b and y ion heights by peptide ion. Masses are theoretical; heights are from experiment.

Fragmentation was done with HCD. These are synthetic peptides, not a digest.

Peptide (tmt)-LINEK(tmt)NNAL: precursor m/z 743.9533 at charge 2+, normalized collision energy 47
productMz=132.102 | int=10 | annotation=y1
productMz=203.139 | int=10 | annotation=y2
productMz=343.254 | int=1000 | annotation=b1
productMz=456.338 | int=270 | annotation=b2
productMz=528.845 | int=30 | annotation=b5^2
productMz=570.381 | int=200 | annotation=b3
productMz=585.866 | int=30 | annotation=b6^2
productMz=642.887 | int=20 | annotation=b7^2
productMz=699.424 | int=120 | annotation=b4
productMz=788.483 | int=30 | annotation=y5
productMz=917.525 | int=10 | annotation=y6
productMz=1031.568 | int=30 | annotation=y7
productMz=1144.652 | int=20 | annotation=y8

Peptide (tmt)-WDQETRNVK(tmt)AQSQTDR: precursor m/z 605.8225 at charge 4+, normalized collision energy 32
productMz=175.119 | int=430 | annotation=y1
productMz=290.146 | int=10 | annotation=y2
productMz=391.194 | int=10 | annotation=y3
productMz=416.250 | int=30 | annotation=b1
productMz=523.267 | int=40 | annotation=b6^2
productMz=531.276 | int=460 | annotation=b2
productMz=539.303 | int=50 | annotation=b9^3
productMz=544.971 | int=1000 | annotation=y12^3
productMz=562.982 | int=30 | annotation=b10^3
productMz=580.288 | int=20 | annotation=b7^2
productMz=581.823 | int=90 | annotation=y8^2
productMz=630.671 | int=900 | annotation=y14^3
productMz=634.679 | int=40 | annotation=b12^3
productMz=659.335 | int=70 | annotation=b3
productMz=669.014 | int=30 | annotation=y15^3
productMz=677.365 | int=90 | annotation=b13^3
productMz=688.378 | int=120 | annotation=y10^2
productMz=711.048 | int=30 | annotation=b14^3
productMz=734.343 | int=20 | annotation=y6
productMz=749.390 | int=680 | annotation=b15^3
productMz=788.378 | int=240 | annotation=b4
productMz=805.380 | int=30 | annotation=y7
productMz=808.451 | int=40 | annotation=b9^2

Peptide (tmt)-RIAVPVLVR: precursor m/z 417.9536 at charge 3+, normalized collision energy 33
productMz=175.119 | int=880 | annotation=y1
productMz=193.639 | int=240 | annotation=b1^2
productMz=194.139 | int=40 | annotation=y3^2
productMz=250.181 | int=70 | annotation=b2^2
productMz=274.187 | int=80 | annotation=y2
productMz=285.700 | int=440 | annotation=b3^2
productMz=292.200 | int=560 | annotation=y5^2
productMz=335.234 | int=370 | annotation=b4^2
productMz=383.760 | int=450 | annotation=b5^2
productMz=386.271 | int=50 | annotation=b1
productMz=387.271 | int=470 | annotation=y3
productMz=433.295 | int=980 | annotation=b6^2
productMz=433.795 | int=350 | annotation=y8^2
productMz=486.340 | int=320 | annotation=y4
productMz=489.837 | int=790 | annotation=b7^2
productMz=499.355 | int=20 | annotation=b2
productMz=539.371 | int=140 | annotation=b8^2
productMz=570.393 | int=100 | annotation=b3
productMz=583.393 | int=1000 | annotation=y5
productMz=669.461 | int=100 | annotation=b4
productMz=682.461 | int=60 | annotation=y6
productMz=753.498 | int=50 | annotation=y7
productMz=865.582 | int=90 | annotation=b6
productMz=866.582 | int=70 | annotation=y8
productMz=978.666 | int=50 | annotation=b7

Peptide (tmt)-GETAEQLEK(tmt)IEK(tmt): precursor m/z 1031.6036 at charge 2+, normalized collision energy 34
productMz=287.192 | int=150 | annotation=b1
productMz=376.276 | int=1000 | annotation=y1
productMz=416.234 | int=540 | annotation=b2
productMz=505.318 | int=580 | annotation=y2
productMz=517.282 | int=330 | annotation=b3
productMz=588.319 | int=320 | annotation=b4
productMz=609.397 | int=90 | annotation=y6^2
productMz=618.402 | int=370 | annotation=y3
productMz=673.426 | int=230 | annotation=y7^2
productMz=717.362 | int=520 | annotation=b5
productMz=722.906 | int=380 | annotation=b9^2
productMz=737.948 | int=100 | annotation=y8^2
productMz=773.466 | int=130 | annotation=y9^2
productMz=779.448 | int=280 | annotation=b10^2
productMz=823.990 | int=280 | annotation=y10^2
productMz=843.969 | int=560 | annotation=b11^2
productMz=845.420 | int=450 | annotation=b6
productMz=888.511 | int=100 | annotation=y11^2
productMz=958.504 | int=290 | annotation=b7
productMz=975.660 | int=460 | annotation=y4
productMz=1087.547 | int=360 | annotation=b8
productMz=1104.703 | int=220 | annotation=y5
productMz=1217.787 | int=160 | annotation=y6
productMz=1345.846 | int=170 | annotation=y7
productMz=1444.805 | int=160 | annotation=b9
productMz=1474.888 | int=80 | annotation=y8
productMz=1545.925 | int=60 | annotation=y9
productMz=1557.889 | int=100 | annotation=b10
productMz=1646.973 | int=60 | annotation=y10
productMz=1686.931 | int=110 | annotation=b11

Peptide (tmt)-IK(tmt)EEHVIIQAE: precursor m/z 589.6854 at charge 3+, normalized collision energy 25
productMz=148.060 | int=231 | annotation=y1
productMz=219.098 | int=442 | annotation=y2
productMz=347.156 | int=231 | annotation=y3
productMz=415.281 | int=38 | annotation=b3^2
productMz=460.240 | int=115 | annotation=y4
productMz=479.802 | int=38 | annotation=b4^2
productMz=548.332 | int=327 | annotation=b5^2
productMz=573.324 | int=19 | annotation=y5
productMz=597.866 | int=712 | annotation=b6^2
productMz=654.408 | int=1000 | annotation=b7^2
productMz=710.950 | int=692 | annotation=b8^2
productMz=774.979 | int=385 | annotation=b9^2
productMz=810.498 | int=77 | annotation=b10^2

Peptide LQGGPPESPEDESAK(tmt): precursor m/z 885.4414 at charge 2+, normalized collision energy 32
productMz=242.150 | int=60 | annotation=b2
productMz=299.171 | int=20 | annotation=b3
productMz=356.193 | int=30 | annotation=b4
productMz=376.276 | int=80 | annotation=y1
productMz=447.313 | int=50 | annotation=y2
productMz=502.759 | int=30 | annotation=y7^2
productMz=534.345 | int=110 | annotation=y3
productMz=546.275 | int=20 | annotation=y8^2
productMz=659.322 | int=70 | annotation=y10^2
productMz=663.387 | int=140 | annotation=y4
productMz=679.341 | int=30 | annotation=b7
productMz=707.849 | int=1000 | annotation=y11^2
productMz=736.359 | int=70 | annotation=y12^2
productMz=764.870 | int=60 | annotation=y13^2
productMz=766.373 | int=50 | annotation=b8
productMz=778.414 | int=80 | annotation=y5
productMz=828.899 | int=10 | annotation=y14^2
productMz=907.457 | int=20 | annotation=y6
productMz=1004.510 | int=570 | annotation=y7
productMz=1091.542 | int=290 | annotation=y8
productMz=1220.584 | int=60 | annotation=y9
productMz=1317.637 | int=210 | annotation=y10
productMz=1414.690 | int=50 | annotation=y11
productMz=1528.733 | int=80 | annotation=y13

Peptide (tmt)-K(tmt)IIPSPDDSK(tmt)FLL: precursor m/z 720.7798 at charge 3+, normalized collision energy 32
productMz=245.186 | int=10 | annotation=y2
productMz=294.218 | int=50 | annotation=b1^2
productMz=350.760 | int=320 | annotation=b2^2
productMz=407.302 | int=1000 | annotation=b3^2
productMz=455.828 | int=20 | annotation=b4^2
productMz=499.344 | int=180 | annotation=b5^2
productMz=582.329 | int=70 | annotation=y8^2
productMz=587.428 | int=30 | annotation=b1
productMz=605.384 | int=70 | annotation=b7^2
productMz=662.897 | int=90 | annotation=b8^2
productMz=674.372 | int=70 | annotation=y10^2
productMz=700.512 | int=50 | annotation=b2
productMz=706.414 | int=10 | annotation=b9^2
productMz=730.914 | int=10 | annotation=y11^2
productMz=749.512 | int=10 | annotation=y4
productMz=813.596 | int=90 | annotation=b3
productMz=836.544 | int=60 | annotation=y5
productMz=951.571 | int=40 | annotation=y6
productMz=958.577 | int=10 | annotation=b11^2
productMz=997.681 | int=30 | annotation=b5
productMz=1066.598 | int=10 | annotation=y7
productMz=1163.651 | int=70 | annotation=y8
productMz=1250.683 | int=20 | annotation=y9
productMz=1347.736 | int=130 | annotation=y10

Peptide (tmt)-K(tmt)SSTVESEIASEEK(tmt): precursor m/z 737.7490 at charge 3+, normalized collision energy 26
productMz=376.276 | int=156 | annotation=y1
productMz=431.774 | int=31 | annotation=b4^2
productMz=481.308 | int=125 | annotation=b5^2
productMz=505.318 | int=250 | annotation=y2
productMz=545.829 | int=281 | annotation=b6^2
productMz=589.345 | int=125 | annotation=b7^2
productMz=634.361 | int=156 | annotation=y3
productMz=653.866 | int=938 | annotation=b8^2
productMz=710.408 | int=1000 | annotation=b9^2
productMz=721.393 | int=562 | annotation=y4
productMz=745.927 | int=875 | annotation=b10^2
productMz=789.443 | int=219 | annotation=b11^2
productMz=792.430 | int=594 | annotation=y5
productMz=853.964 | int=219 | annotation=b12^2
productMz=905.514 | int=156 | annotation=y6
productMz=918.486 | int=125 | annotation=b13^2
productMz=1034.557 | int=31 | annotation=y7
productMz=1121.589 | int=62 | annotation=y8
productMz=1250.631 | int=31 | annotation=y9
productMz=1306.725 | int=31 | annotation=b8

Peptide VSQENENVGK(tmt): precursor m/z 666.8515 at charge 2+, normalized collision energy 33
productMz=187.108 | int=20 | annotation=b2
productMz=315.166 | int=30 | annotation=b3
productMz=376.276 | int=110 | annotation=y1
productMz=433.297 | int=1000 | annotation=y2
productMz=444.209 | int=60 | annotation=b4
productMz=532.366 | int=260 | annotation=y3
productMz=558.252 | int=20 | annotation=b5
productMz=573.801 | int=40 | annotation=y8^2
productMz=646.409 | int=310 | annotation=y4
productMz=687.294 | int=30 | annotation=b6
productMz=775.451 | int=150 | annotation=y5
productMz=801.337 | int=30 | annotation=b7
productMz=889.494 | int=210 | annotation=y6
productMz=900.406 | int=30 | annotation=b8
productMz=1018.537 | int=90 | annotation=y7

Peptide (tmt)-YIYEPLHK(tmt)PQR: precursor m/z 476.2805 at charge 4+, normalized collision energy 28
productMz=175.119 | int=30 | annotation=y1
productMz=200.619 | int=10 | annotation=y3^2
productMz=298.854 | int=60 | annotation=y5^3
productMz=336.549 | int=10 | annotation=y6^3
productMz=368.900 | int=270 | annotation=y7^3
productMz=379.248 | int=140 | annotation=y4^2
productMz=393.234 | int=90 | annotation=b1
productMz=400.230 | int=180 | annotation=y3
productMz=447.777 | int=520 | annotation=y5^2
productMz=501.631 | int=50 | annotation=b8^3
productMz=504.319 | int=150 | annotation=y6^2
productMz=506.318 | int=410 | annotation=b2
productMz=552.846 | int=1000 | annotation=y7^2
productMz=573.313 | int=30 | annotation=b7^2
productMz=617.367 | int=90 | annotation=y8^2
productMz=669.381 | int=350 | annotation=b3
productMz=698.899 | int=30 | annotation=y9^2
productMz=798.424 | int=280 | annotation=b4
productMz=1008.560 | int=30 | annotation=b6